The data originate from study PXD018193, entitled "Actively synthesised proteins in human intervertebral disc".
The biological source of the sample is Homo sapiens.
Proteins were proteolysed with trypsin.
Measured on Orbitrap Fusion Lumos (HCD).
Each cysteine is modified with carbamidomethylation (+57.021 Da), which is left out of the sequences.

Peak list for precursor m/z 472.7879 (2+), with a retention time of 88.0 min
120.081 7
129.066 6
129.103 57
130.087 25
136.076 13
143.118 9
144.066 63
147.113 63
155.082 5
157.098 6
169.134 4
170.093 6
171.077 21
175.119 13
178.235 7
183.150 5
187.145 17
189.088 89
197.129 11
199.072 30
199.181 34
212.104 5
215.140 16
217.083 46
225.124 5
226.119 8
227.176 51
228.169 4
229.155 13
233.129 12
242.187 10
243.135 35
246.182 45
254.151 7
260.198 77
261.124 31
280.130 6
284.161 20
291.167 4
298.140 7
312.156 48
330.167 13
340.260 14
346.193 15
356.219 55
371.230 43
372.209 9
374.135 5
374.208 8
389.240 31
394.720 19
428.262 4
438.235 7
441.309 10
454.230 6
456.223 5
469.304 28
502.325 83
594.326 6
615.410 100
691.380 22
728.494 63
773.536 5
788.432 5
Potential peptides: no peptide assigned
Observed mass: 943.561 Da